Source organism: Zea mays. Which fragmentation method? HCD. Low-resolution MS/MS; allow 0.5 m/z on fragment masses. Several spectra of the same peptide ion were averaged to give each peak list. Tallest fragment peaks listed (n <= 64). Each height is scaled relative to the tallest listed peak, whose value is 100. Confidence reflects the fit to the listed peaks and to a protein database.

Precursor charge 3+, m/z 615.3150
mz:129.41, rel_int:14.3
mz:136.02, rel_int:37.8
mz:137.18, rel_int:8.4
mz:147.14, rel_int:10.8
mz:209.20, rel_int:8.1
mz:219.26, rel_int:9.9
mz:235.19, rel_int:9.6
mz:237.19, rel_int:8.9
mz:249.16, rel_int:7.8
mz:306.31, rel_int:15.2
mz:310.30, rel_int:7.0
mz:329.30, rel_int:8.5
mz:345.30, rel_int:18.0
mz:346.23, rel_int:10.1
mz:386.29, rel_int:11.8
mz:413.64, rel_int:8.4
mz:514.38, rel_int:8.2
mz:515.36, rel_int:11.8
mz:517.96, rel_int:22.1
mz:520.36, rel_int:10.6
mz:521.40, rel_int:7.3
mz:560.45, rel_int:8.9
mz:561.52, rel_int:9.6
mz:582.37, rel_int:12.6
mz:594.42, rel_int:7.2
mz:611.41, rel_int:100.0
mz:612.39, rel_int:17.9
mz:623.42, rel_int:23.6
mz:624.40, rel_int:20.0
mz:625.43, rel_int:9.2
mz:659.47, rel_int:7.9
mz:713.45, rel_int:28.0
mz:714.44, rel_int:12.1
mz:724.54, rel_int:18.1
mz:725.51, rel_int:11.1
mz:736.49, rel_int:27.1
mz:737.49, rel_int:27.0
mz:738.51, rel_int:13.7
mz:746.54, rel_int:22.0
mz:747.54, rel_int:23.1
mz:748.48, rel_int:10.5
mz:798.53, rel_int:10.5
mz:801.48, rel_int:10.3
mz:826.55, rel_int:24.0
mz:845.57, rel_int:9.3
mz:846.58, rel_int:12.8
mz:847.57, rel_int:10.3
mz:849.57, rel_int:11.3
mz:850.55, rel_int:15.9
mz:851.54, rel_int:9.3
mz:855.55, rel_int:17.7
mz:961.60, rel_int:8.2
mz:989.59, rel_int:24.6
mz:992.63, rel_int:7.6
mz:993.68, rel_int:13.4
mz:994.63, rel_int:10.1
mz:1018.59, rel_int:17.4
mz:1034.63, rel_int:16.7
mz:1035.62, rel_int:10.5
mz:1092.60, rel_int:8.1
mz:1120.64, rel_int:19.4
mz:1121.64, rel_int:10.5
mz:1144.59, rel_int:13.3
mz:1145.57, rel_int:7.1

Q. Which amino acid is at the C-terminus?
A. R = arginine.

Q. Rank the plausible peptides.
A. GRDPGVMIYMLPQGPGR [confident]

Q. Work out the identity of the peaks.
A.
ion	m/z
imm. Y	136.02
y6^2+	306.31
y3 or b3	329.30
y4	386.29
y5	514.38
b6	582.37
y6-NH3	594.42
y6	611.41
y6 13C	612.39
b7	713.45
b7 13C	714.44
y7	724.54
y7 13C	725.51
b8	826.55
y8	855.55
b9	989.59
y9	1018.59
b10	1120.64
b10 13C	1121.64

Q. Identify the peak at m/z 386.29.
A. Identity of m/z 386.29: y4 - the last 4 residues (GPGR), charge 1+.

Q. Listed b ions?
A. b6, b7, b8, b9 and b10.

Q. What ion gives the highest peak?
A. m/z: 611.41 | Ion: y6 | Description: the last 6 residues (PQGPGR), charge 1+